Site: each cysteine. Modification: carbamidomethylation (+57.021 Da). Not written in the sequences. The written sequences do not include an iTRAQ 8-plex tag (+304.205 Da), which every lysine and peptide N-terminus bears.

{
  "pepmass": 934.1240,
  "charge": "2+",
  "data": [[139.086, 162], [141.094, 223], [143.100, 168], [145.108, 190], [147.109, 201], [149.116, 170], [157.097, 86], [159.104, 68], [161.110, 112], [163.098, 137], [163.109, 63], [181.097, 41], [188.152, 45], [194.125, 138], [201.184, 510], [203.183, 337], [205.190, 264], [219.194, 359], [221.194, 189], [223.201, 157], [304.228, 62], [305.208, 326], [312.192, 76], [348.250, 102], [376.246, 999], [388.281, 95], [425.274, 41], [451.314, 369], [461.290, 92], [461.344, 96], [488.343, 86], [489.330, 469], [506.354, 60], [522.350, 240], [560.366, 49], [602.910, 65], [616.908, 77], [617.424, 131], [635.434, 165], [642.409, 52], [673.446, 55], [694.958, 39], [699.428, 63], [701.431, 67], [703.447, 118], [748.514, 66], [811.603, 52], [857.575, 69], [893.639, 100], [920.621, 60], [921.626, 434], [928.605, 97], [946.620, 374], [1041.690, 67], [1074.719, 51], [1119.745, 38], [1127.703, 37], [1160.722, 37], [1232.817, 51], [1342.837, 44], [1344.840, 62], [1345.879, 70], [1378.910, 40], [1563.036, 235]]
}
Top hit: AIKPTILAK
Estimated probability: 0.99
Modifications: only the fixed ones | Calculated mass: 1866.2434 Da | Error: -5.3 ppm | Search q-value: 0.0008 | From protein: RNA helicase (PHATR_25743, B5Y531) | Location: 71-79 | Neutral mass: 1866.233 Da
What each peak is: 305.208 -> cleaved tag, 348.250 -> a1, 376.246 -> b1, 425.274 -> internal PTIL, 451.314 -> y1, 489.330 -> b2, 522.350 -> y2, 560.366 -> b5(2+), 616.908 -> b6(2+), 617.424 -> y3-H2O, 635.434 -> y3, 673.446 -> b7(2+), 748.514 -> y4, 893.639 -> a3, 921.626 -> b3, 928.605 -> y6-H2O, 946.620 -> y6, 1232.817 -> b6, 1345.879 -> b7, 1378.910 -> y7

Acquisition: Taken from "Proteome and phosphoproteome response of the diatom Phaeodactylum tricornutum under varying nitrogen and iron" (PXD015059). The sample was obtained from Phaeodactylum tricornutum. Conditions of this sample: material: cells. Enzyme: trypsin. Instrument of acquisition: LTQ Orbitrap Velos.